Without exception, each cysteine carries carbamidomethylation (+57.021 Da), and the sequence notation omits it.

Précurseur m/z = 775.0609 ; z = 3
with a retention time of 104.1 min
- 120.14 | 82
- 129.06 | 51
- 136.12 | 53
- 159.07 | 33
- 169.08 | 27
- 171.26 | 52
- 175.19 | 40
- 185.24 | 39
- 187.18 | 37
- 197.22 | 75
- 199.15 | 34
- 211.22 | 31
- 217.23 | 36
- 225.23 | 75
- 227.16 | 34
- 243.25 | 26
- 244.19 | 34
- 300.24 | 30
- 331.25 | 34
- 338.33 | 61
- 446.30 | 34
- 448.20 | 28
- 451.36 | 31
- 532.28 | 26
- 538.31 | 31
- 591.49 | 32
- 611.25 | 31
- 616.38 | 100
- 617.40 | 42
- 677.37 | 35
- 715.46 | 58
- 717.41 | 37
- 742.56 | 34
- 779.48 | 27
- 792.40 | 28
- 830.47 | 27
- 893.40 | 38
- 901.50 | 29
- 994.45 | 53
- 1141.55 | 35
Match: [Delta:H(2)C(2)]-VVILSAGTGNPFFTTDSAACLR (85%)
PTMs: an acetaldehyde adduct on the N-terminus
Calculated mass: 2322.1678 Da
Intensity explained: 37%
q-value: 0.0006
Order not shown by the fragments: V1-V2, A6-F12, S17-A19, C20-L21
Explained peaks: y1 = 175.19 | y3 = 448.20 | y6 = 677.37 | y7 = 792.40 | y8 = 893.40 | y9 = 994.45 | y10 = 1141.55 | b2 = 225.23 | b3 = 338.33 | b4 = 451.36 | b5 = 538.31 | a2 = 197.22 | immonium F = 120.14

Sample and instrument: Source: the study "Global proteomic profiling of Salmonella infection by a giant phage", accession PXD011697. Species sampled: Salmonella phage SPN3US. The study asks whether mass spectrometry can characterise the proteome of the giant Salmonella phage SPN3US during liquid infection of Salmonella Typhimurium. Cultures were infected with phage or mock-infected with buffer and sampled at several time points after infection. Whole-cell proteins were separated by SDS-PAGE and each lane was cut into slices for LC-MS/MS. The sample: material: cells; medium: M9CA medium with glucose. enzyme=trypsin. The data come from Orbitrap Fusion Lumos. Expect fragment mass errors of up to 0.5 m/z.